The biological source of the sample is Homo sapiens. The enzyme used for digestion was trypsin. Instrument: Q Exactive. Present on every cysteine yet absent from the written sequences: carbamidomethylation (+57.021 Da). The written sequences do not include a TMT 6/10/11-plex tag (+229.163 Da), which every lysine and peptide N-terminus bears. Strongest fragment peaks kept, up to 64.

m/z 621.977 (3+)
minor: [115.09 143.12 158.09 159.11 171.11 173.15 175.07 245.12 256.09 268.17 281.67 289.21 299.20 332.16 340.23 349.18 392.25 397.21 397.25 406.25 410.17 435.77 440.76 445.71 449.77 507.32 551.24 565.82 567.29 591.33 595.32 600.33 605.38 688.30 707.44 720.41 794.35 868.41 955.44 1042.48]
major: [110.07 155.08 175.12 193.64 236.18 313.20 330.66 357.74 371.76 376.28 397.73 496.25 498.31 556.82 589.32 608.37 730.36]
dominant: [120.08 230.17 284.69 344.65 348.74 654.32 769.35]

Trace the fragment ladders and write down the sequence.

Given a precursor m/z of 621.977 and a charge of 3+, the neutral mass equals 1862.909 Da.

Series: y; read from: C-terminus; start: water plus a proton (19.018):
y1 175.12: +156.10 = R
y3 349.18: +174.06 = tentatively S + S
y4 496.25: +147.07 = F
y5 567.29: +71.04 = A
y6 654.32: +87.03 = S
y7 769.35: +115.03 = D
y8 868.41: +99.06 = V
y9 955.44: +87.03 = S
y10 1042.48: +87.04 = S
The whole peptide (MH+) lies 821.44 above the last y ion, matching an unresolved gap

The steps fix <gap 821.44>SSVDSAF<gap 174.06>R, where a mass stands for residues that they leave open.

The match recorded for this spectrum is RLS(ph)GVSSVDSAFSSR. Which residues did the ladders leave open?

(tmt)-RLS(ph)GV accounts for the 821.44 gap (calc. 821.436).
SS accounts for the 174.06 gap (calc. 174.064).
Its calculated mass is 1862.909 Da, and the precursor gives 1862.909.

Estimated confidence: firm, 99%
Peak assignments:
imm. F: 120.08
y(1)-NH3: 158.09
y(1): 175.12
b(1)++: 193.64
intact tag: 230.17
y(2)-NH3: 245.12
b(3)-H3PO4++: 284.69
b(4)-H3PO4++: 313.20
y(3)-NH3: 332.16
y(3): 349.18
b(6)-H3PO4++: 406.25
b(7)-H3PO4++: 449.77
y(4): 496.25
b(9)-H3PO4++: 556.82
y(5): 567.29
prec-H3PO4+++: 589.32
b(10)-H3PO4++: 600.33
y(6): 654.32
y(7): 769.35
y(8): 868.41
y(9): 955.44
y(10): 1042.48